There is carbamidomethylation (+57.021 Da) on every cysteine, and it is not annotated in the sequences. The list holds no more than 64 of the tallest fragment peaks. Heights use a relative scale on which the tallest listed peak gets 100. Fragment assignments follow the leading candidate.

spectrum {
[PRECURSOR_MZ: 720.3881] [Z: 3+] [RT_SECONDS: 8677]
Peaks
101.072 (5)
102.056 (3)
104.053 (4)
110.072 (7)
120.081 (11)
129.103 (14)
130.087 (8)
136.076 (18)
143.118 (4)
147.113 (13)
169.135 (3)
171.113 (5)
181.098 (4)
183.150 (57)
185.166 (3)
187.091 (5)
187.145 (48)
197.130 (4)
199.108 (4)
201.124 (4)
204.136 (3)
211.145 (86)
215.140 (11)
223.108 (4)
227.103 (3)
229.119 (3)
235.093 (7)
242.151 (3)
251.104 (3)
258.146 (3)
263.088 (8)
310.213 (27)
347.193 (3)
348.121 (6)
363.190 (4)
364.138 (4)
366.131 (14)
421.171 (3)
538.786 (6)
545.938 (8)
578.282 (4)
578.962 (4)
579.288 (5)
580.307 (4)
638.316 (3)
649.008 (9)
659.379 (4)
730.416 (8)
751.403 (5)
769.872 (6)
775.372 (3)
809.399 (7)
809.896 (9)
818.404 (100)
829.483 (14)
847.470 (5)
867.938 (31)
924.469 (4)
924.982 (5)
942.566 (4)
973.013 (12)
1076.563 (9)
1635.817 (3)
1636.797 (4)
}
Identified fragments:
m/z 147.113: y(1)
m/z 363.190: y(3)
m/z 578.282: y(6)
m/z 847.470: y(8)
m/z 769.872: y(14)++
m/z 1635.817: y(15)
m/z 818.404: y(15)++
m/z 867.938: y(16)++
m/z 924.469: y(17)++
m/z 973.013: y(18)++
m/z 649.008: y(18)+++
m/z 215.140: b(2)
m/z 129.103: y(1)-H2O
m/z 130.087: y(1)-NH3
m/z 258.146: y(2)-H2O
m/z 809.399: y(15)-H2O++
m/z 809.896: y(15)-NH3++
m/z 197.130: b(2)-H2O
m/z 187.145: a(2)
m/z 171.113: int. PT-CO
m/z 181.098: int. PT-H2O
m/z 183.150: int. IP-CO
m/z 199.108: int. PT
m/z 201.124: int. IS
m/z 211.145: int. IP
m/z 310.213: int. PIV
m/z 101.072: imm. Q
m/z 102.056: imm. E
m/z 120.081: imm. F
Match: TIPIVPTAEFQDRISGASEK [probable, 90%]
Modified residues: none
Chemical formula: C95H155N25O32
Monoisotopic mass: 2158.1270 Da
Cleavages seen: 9 of 19
From protein: Glutamate dehydrogenase 1, mitochondrial (GLUD1, P00367)
Location: 484-503
Taxon: Homo sapiens

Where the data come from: Sampled organism(s): Homo sapiens. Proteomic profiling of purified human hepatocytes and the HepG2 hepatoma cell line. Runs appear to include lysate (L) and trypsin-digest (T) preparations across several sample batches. Sample conditions: method: Q Exactive, LC-MS/MS. Dissociation method: HCD.